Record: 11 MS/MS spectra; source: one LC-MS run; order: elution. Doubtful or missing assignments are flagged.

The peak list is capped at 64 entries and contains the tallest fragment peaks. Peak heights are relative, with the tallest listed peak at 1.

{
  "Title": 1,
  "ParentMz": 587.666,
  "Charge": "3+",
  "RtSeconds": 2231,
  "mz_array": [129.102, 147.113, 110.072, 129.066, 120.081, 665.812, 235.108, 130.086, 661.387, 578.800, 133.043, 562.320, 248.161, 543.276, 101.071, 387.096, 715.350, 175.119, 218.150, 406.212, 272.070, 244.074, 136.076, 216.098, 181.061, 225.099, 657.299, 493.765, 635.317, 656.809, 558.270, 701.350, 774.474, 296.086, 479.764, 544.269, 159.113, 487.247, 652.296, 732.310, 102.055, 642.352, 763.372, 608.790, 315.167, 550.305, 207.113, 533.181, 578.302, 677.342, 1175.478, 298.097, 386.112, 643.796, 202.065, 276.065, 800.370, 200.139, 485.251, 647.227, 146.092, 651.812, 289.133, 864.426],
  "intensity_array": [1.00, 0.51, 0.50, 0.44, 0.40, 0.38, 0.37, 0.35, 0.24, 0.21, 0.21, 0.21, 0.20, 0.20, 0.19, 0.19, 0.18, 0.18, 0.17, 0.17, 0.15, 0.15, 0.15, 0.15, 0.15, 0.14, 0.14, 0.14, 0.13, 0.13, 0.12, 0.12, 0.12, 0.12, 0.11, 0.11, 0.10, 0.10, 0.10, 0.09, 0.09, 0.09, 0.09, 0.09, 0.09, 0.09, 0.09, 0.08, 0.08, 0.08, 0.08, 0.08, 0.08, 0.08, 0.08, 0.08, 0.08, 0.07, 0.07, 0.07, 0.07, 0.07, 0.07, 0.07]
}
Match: VDKHHQQLLVSGAVTK as its M+1 isotope (0.90)
Theoretical neutral mass: 1758.9741 Da
Matched intensity: 36%
Observed mass: 1759.976 Da (M+1 peak)
Explained peaks:
101.071,Q immonium
110.072,H immonium
129.102,y1-H2O
130.086,y1-NH3
147.113,y1
216.098,int SGA
248.161,y2
315.167,int VSGA
485.251,b8-NH3^2+
493.765,b8^2+
550.305,b9^2+
562.320,y6
661.387,y7
774.474,y8

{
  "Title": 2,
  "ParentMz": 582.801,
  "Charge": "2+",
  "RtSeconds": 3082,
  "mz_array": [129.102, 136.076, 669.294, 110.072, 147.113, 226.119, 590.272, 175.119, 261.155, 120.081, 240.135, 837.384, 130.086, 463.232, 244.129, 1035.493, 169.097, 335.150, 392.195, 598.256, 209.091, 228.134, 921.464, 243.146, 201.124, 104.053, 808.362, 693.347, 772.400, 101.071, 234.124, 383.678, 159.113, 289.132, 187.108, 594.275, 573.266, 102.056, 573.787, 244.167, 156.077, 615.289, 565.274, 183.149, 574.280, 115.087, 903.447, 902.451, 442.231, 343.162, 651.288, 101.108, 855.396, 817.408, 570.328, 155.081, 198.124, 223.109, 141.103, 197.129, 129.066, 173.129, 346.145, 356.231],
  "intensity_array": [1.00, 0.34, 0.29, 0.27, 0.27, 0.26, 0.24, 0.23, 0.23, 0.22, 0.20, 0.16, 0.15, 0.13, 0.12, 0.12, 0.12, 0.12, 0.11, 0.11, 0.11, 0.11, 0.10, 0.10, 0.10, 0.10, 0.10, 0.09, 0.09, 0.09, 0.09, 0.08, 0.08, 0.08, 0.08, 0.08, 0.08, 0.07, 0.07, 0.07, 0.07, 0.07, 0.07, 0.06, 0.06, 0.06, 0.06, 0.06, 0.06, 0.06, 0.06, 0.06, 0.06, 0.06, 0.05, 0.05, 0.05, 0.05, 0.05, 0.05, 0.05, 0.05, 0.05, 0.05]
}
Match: KNLDVMAMNK as its M+1 isotope (0.99)
Theoretical neutral mass: 1162.5839 Da
Matched intensity: 46%
Observed mass: 1163.587 Da (M+1 peak)
Explained peaks:
101.108,a1
104.053,M immonium
129.102,y1-H2O
130.086,y1-NH3
147.113,y1
226.119,b2-NH3
243.146,b2
244.129,y2-NH3
261.155,y2
289.132,y5-NH3^2+
343.162,int NLD
346.145,int DVM
356.231,b3
392.195,y3
442.231,int NLDV
463.232,y4
570.328,b5
573.787,prec-NH3^2+
594.275,y5
693.347,y6
772.400,b7
808.362,y7
903.447,b8
921.464,y8
1035.493,y9

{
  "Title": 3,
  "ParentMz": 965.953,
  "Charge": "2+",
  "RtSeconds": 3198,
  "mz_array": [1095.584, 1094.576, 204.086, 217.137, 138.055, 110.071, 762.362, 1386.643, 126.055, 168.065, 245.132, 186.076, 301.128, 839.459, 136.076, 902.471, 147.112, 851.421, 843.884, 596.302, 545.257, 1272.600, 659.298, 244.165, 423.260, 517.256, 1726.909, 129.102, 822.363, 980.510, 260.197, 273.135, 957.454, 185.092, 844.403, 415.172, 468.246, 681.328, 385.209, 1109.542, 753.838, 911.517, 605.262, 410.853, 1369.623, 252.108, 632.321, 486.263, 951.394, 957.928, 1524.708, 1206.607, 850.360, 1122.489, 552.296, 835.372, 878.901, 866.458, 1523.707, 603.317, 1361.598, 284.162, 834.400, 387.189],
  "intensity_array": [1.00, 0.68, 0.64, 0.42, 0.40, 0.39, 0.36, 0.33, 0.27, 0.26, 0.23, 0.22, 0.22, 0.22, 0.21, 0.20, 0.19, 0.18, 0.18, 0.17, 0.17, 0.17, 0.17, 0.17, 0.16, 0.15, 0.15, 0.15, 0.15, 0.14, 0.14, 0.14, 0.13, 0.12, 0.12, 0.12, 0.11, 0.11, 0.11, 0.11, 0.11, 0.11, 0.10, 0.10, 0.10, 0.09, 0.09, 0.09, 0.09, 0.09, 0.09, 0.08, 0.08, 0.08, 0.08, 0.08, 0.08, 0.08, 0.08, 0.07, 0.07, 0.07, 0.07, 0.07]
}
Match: no confident match
Observed mass: 1929.891 Da

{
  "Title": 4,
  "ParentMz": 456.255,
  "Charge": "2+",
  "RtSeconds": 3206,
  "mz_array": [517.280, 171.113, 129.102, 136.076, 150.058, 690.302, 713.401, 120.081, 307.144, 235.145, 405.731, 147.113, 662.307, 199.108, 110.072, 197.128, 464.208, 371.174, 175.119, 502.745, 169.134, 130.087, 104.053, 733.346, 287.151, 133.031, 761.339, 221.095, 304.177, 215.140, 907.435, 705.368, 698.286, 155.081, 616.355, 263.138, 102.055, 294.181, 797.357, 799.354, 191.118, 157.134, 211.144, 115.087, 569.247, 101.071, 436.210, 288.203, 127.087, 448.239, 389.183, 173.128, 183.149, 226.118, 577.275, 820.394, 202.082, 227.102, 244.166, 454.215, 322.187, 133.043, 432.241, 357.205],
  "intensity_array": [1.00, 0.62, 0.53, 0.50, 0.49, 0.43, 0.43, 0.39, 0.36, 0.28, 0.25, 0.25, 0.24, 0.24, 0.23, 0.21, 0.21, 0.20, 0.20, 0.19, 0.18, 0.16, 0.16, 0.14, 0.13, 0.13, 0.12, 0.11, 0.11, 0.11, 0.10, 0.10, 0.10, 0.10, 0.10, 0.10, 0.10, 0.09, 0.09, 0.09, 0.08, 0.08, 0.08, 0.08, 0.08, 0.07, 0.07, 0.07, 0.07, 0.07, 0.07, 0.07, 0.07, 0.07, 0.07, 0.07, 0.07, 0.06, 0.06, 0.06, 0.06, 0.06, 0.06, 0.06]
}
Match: TPPVPLC[Carbamidomethyl]K (0.99)
Theoretical neutral mass: 910.4946 Da
Matched intensity: 39%
Observed mass: 910.495 Da
Explained peaks:
129.102,y1-H2O
130.087,y1-NH3
133.043,C(cam) immonium
147.113,y1
171.113,a2
199.108,b2
294.181,int PPV
307.144,y2
357.205,y6^2+
371.174,int PLC[Carbamidomethyl]
405.731,y7^2+
517.280,y4
616.355,y5
713.401,y6

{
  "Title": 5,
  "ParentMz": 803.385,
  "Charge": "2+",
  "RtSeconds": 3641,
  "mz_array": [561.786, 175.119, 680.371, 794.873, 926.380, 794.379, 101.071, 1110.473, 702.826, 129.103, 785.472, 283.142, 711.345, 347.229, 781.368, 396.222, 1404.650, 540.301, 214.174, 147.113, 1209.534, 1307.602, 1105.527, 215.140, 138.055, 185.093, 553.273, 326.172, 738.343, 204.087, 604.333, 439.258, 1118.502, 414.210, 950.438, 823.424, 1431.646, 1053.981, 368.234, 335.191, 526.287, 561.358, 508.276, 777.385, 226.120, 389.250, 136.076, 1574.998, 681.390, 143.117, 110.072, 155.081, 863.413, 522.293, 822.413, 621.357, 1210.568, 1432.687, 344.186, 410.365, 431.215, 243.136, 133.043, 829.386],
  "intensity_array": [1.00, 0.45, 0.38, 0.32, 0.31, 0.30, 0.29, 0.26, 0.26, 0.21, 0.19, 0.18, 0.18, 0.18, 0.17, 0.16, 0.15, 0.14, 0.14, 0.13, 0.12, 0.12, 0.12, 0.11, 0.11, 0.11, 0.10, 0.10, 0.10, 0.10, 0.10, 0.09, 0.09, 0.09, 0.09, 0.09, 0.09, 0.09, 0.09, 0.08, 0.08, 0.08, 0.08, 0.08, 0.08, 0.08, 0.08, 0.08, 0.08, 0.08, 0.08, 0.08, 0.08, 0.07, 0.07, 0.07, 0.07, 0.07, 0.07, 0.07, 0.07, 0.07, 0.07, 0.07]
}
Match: GPQLVC[Carbamidomethyl]SGSDDQTIK as its M+1 isotope (0.99)
Theoretical neutral mass: 1603.7512 Da
Matched intensity: 25%
Observed mass: 1604.755 Da (M+1 peak)
Explained peaks:
101.071,Q immonium
129.103,y1-H2O
133.043,C(cam) immonium
147.113,y1
155.081,b2
283.142,b3
396.222,b4
604.333,y5
781.368,b8-H2O
794.379,prec-NH3^2+
863.413,y8
950.438,y9
1110.473,y10
1209.534,y11
1432.687,y13-H2O

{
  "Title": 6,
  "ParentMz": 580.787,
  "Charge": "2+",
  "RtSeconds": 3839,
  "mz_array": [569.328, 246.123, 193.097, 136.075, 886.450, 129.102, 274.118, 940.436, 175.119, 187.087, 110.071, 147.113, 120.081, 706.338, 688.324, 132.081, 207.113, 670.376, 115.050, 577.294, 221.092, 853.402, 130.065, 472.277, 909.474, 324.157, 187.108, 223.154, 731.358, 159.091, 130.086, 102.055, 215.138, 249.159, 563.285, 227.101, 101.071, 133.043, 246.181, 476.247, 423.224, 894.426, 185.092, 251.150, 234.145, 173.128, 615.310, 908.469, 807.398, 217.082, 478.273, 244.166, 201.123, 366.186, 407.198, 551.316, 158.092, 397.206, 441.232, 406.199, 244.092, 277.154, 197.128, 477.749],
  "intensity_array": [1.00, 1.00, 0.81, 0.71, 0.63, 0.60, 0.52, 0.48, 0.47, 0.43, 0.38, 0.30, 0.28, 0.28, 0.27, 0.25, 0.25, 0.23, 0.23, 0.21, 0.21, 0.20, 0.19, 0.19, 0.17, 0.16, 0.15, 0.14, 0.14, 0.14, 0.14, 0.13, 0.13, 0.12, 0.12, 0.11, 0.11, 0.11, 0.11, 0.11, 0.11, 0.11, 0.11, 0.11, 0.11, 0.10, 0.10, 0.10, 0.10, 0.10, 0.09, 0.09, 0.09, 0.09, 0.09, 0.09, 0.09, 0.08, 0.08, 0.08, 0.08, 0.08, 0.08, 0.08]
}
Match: SWSETPPEVK as its M+1 isotope (0.99)
Theoretical neutral mass: 1158.5557 Da
Matched intensity: 37%
Observed mass: 1159.559 Da (M+1 peak)
Explained peaks:
102.055,E immonium
129.102,y1-H2O
130.086,y1-NH3
147.113,y1
159.091,W immonium
246.123,a2
246.181,y2
274.118,b2
324.157,int PPE
423.224,int PPEV
472.277,y4
551.316,y5-H2O
569.328,y5
670.376,y6
886.450,y8

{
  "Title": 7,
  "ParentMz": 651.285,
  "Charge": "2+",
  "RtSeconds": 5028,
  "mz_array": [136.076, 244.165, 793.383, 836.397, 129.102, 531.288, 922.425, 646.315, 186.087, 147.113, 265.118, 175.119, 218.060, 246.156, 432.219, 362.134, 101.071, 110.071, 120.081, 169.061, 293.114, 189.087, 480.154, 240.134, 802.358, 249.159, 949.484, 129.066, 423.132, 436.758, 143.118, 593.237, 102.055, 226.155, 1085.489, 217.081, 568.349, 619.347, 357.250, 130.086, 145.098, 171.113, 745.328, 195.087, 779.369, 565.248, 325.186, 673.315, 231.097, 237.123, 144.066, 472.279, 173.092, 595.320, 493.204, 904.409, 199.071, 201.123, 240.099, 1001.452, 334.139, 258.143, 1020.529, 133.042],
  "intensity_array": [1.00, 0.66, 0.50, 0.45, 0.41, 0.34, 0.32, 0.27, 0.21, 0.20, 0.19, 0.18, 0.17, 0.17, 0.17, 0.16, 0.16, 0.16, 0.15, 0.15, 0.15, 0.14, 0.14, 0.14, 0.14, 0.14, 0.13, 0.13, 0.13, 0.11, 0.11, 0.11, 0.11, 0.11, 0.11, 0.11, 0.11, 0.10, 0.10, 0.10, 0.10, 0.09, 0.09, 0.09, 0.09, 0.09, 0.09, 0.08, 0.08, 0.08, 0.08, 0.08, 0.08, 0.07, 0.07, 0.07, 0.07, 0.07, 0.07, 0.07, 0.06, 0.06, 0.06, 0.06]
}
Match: DTYEFDVGEAR (0.99)
Theoretical neutral mass: 1300.5572 Da
Matched intensity: 38%
Observed mass: 1300.555 Da
Explained peaks:
102.055,E immonium
120.081,F immonium
136.076,Y immonium
175.119,y1
189.087,a2
199.071,b2-H2O
217.081,b2
246.156,y2
362.134,b3-H2O
432.219,y4
531.288,y5
646.315,y6
793.383,y7
904.409,y8-H2O
922.425,y8
1085.489,y9

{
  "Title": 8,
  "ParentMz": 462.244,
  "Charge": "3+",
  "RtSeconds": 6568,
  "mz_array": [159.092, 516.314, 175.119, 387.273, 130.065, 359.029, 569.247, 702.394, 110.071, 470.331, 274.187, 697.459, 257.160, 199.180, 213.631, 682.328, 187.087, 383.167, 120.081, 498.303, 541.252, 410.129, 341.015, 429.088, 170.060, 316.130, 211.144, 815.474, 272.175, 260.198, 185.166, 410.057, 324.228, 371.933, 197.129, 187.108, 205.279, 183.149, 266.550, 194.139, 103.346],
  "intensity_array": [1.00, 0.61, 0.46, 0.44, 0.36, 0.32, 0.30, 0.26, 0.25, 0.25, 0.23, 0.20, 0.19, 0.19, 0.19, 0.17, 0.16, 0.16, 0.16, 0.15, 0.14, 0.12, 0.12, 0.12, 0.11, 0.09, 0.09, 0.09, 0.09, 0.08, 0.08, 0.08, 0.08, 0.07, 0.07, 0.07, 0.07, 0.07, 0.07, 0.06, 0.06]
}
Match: SGTHWLWEIVR as its M+1 isotope (0.99)
Theoretical neutral mass: 1382.7095 Da
Matched intensity: 58%
Observed mass: 1383.710 Da (M+1 peak)
Explained peaks:
110.071,H immonium
159.092,W immonium
175.119,y1
194.139,y3^2+
257.160,y2-NH3
274.187,y2
316.130,int WE
383.167,b4
387.273,y3
498.303,y4-H2O
516.314,y4
541.252,a5
569.247,b5
682.328,b6
702.394,y5
815.474,y6

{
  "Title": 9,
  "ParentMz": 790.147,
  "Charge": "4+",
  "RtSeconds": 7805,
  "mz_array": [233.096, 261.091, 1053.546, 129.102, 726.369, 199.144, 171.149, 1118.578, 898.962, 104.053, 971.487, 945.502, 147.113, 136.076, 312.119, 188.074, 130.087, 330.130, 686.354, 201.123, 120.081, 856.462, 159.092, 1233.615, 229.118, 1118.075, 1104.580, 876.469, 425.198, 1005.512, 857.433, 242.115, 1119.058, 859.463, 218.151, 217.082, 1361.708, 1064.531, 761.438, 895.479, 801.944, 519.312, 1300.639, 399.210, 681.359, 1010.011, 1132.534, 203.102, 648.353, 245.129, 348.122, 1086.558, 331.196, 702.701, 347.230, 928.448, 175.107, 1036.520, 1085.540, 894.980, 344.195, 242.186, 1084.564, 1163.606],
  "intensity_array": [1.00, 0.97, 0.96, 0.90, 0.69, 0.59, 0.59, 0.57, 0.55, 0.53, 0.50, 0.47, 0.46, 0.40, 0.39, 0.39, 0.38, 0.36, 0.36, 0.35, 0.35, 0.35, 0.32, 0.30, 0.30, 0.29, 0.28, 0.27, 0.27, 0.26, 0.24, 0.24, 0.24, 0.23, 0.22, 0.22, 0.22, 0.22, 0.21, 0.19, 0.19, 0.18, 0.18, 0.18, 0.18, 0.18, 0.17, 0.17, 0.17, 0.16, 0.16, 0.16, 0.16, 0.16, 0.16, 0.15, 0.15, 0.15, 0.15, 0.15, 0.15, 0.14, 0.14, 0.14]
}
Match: TTGVVLDVGDGVTHAVPIYEGFAMPHSVMR as its M+2 isotope (0.60) or none of these (0.40)
Observed mass: 3156.559 Da (M+2 peak)
Explained peaks:
104.053,M immonium
120.081,F immonium
136.076,Y immonium
175.107,a2
203.102,b2
242.115,b3-H2O
726.369,y6
928.448,y8
971.487,y17^2+
1132.534,y10

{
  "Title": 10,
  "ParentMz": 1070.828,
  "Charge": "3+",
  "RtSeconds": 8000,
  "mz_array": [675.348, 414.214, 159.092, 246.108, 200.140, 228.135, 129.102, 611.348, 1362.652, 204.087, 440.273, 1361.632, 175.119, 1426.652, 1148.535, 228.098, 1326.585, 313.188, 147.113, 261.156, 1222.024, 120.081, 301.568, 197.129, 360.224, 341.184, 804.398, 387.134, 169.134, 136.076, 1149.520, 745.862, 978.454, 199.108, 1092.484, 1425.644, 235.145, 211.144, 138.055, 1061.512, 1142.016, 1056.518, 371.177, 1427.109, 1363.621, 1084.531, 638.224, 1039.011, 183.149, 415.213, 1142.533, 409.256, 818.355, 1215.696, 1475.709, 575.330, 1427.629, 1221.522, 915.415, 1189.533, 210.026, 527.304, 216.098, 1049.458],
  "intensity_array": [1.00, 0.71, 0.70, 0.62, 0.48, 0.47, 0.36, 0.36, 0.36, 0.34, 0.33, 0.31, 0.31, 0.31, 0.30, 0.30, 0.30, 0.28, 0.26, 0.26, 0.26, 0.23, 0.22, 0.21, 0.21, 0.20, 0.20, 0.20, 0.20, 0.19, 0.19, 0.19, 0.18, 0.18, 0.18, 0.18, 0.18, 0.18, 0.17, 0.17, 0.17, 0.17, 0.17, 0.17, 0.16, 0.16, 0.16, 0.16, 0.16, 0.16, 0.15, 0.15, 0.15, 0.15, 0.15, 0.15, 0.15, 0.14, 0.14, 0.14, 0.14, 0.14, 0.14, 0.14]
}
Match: SGTLPTPLC[Carbamidomethyl]VGMGAAC[Carbamidomethyl]ELASQEMEYDHKR as its M+2 isotope (0.90)
Theoretical neutral mass: 3207.4457 Da
Matched intensity: 19%
Observed mass: 3209.462 Da (M+2 peak)
Explained peaks:
136.076,Y immonium
175.119,y1
228.098,b3-H2O
246.108,b3
341.184,b4-H2O
440.273,y3
978.454,y7
1221.522,y21^2+
1222.024,y21^2+ isotope
1326.585,y23^2+
1425.644,y25^2+

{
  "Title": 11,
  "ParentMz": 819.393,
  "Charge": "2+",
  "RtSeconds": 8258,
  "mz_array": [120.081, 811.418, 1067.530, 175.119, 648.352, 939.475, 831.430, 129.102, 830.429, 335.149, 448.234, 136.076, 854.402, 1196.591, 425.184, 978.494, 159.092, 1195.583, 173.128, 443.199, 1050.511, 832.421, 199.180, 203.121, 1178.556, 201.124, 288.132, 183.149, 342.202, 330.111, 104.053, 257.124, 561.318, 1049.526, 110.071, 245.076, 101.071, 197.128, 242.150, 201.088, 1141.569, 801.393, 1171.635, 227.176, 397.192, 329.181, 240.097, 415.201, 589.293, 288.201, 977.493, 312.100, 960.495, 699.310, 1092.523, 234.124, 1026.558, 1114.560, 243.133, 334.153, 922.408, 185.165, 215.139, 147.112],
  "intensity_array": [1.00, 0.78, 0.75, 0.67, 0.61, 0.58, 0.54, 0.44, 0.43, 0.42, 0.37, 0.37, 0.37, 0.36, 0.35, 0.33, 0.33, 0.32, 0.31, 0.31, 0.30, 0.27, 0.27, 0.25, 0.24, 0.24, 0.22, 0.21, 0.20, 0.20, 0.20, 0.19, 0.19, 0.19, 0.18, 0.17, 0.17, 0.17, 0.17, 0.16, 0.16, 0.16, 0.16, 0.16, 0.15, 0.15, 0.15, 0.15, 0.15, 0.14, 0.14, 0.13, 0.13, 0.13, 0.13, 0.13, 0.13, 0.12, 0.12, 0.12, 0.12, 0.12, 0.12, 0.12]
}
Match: C[Pyro-carbamidomethyl]VSLQQQYSLLC[Carbamidomethyl]R (0.70) or none of these (0.30)
Observed mass: 1636.771 Da
Explained peaks:
101.071,Q immonium
136.076,Y immonium
173.128,int SL-CO
175.119,y1
199.180,int LL-CO
201.124,int SL
227.176,int LL
242.150,int LQ
257.124,int QQ
312.100,b3-H2O
329.181,int SLQ
330.111,b3
335.149,y2
415.201,a4
425.184,b4-H2O
443.199,b4
448.234,y3
561.318,y4
589.293,y9-H2O^2+
648.352,y5
699.310,b6
811.418,y6
939.475,y7
1049.526,y8-H2O
1050.511,y8-NH3
1067.530,y8
1178.556,y9-NH3
1195.583,y9
1196.591,y9 isotope

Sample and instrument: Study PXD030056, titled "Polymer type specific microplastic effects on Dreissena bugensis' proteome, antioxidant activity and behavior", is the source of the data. Sample source (organism): Dreissena rostriformis bugensis. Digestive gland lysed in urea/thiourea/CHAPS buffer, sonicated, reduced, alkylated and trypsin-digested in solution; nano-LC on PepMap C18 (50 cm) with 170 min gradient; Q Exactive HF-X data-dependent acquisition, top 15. Sample conditions: material: digestive gland. The sample was digested using trypsin. Source instrument: Q Exactive HF-X.